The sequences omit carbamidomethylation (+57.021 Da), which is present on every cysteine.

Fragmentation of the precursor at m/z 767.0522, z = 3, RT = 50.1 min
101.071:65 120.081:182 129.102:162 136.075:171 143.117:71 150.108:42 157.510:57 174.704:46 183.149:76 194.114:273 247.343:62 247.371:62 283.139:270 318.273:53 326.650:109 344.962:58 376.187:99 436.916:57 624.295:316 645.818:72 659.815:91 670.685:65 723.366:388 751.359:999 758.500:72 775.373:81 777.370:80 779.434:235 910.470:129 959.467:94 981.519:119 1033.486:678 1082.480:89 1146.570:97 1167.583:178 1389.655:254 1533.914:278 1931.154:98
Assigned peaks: 751.36 -> b6, 1033.49 -> b9, 723.37 -> a6, 624.30 -> b11++, 283.14 -> internal-PGQ, 1389.66 -> b13, 779.43 -> y7, 1167.58 -> y11, 136.08 -> Y immonium, 910.47 -> y8, 981.52 -> y9, 326.65 -> b5++, 376.19 -> b6++, 959.47 -> b18++, 659.82 -> b12++, 101.07 -> Q immonium
First choice: RDWHGVPGQVDAAMAGRIYIS (highly likely)
Elemental formula: C101H155N31O29S | Monoisotopic mass: 2298.1328 Da | Error: +0.9 ppm | Neutral mass: 2298.135 Da | Order taken from the database: R1-G5, P7-Q9, A15-I18, Y19-S21

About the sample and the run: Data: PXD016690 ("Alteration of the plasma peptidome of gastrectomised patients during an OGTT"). Species of origin: Homo sapiens. Data were acquired on peptides that had not been treated with a protease. MS used: Q Exactive.